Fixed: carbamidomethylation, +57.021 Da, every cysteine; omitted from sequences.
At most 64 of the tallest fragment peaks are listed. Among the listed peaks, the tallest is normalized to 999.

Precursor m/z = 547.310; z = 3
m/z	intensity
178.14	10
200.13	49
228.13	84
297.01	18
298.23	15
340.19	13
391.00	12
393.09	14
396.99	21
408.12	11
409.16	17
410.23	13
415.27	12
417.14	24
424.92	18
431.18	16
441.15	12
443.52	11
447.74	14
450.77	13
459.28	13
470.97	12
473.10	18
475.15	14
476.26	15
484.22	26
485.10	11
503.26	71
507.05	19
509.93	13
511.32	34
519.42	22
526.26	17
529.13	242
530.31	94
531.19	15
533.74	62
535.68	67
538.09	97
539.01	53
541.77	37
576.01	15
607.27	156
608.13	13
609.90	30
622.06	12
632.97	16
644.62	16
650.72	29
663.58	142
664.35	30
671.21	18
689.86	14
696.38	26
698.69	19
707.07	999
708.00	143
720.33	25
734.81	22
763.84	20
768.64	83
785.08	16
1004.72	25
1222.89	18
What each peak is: 200.13 = a2; 228.13 = b2; 503.26 = b9^2+; 533.74 = y9^2+; 607.27 = y10^2+ or b11-H2O^2+; 663.58 = y11^2+; 707.07 = y12^2+; 763.84 = y13^2+
Sequence: NLSLFDLTTLIHPR (confidence 99%)
Mods: none | Formula: C75H122N20O21 | Matched intensity: 49% | Bonds covered: 5 of 13 | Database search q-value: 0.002 | Stretches of unproven order: L4-F5, D6-T9, L10-R14

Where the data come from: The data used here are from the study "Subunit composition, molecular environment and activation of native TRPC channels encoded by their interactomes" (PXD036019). The study's record names Mus musculus and Rattus norvegicus. The peptides result from digestion with trypsin. Fragment tolerance: 0.5 m/z.